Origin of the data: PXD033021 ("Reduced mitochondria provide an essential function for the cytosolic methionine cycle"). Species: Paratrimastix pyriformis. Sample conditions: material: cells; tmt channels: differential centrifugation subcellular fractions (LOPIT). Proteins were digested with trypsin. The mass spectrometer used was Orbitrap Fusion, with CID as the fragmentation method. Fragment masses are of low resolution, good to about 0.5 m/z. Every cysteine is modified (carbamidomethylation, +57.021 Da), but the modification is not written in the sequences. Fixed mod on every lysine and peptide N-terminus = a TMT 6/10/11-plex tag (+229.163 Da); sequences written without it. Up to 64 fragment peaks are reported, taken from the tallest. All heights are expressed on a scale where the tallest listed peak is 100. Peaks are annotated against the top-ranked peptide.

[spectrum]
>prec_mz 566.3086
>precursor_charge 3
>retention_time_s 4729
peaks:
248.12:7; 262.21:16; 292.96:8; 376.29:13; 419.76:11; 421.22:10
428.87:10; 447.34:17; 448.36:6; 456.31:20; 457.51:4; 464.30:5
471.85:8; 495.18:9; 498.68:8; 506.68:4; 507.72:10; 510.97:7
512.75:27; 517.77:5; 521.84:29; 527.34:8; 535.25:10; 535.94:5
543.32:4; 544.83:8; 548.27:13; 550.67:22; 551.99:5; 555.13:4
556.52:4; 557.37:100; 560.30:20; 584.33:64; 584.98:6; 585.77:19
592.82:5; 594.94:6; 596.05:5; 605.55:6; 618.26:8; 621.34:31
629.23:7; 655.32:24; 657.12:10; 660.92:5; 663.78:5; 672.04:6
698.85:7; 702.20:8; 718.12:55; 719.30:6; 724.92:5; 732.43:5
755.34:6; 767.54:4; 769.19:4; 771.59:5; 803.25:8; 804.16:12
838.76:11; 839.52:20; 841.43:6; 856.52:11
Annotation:
m/z 421.22: y8^2
m/z 428.87: b6^2
m/z 456.31: y4
m/z 471.85: y9^2
m/z 495.18: b3
m/z 512.75: b7-H2O^2
m/z 521.84: b7^2
m/z 527.34: y5
m/z 548.27: b8-H2O^2
m/z 557.37: b8^2
m/z 584.33: y6
m/z 585.77: b9^2
m/z 621.34: b10^2
m/z 655.32: y7
m/z 755.34: b5
m/z 841.43: y8
m/z 856.52: b6
Candidate peptides:
* HGAPYTWAGAPLAR [99%]
Mods: only the fixed ones; Cleavages seen: 7 of 13; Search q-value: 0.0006; Source protein: Phospholipase B-like (PAPYR_3285, A0ABQ8UTF2); Residues: 478-491; Order not fixed by the main ion series: H1-A3, P4-Y5, P11-R14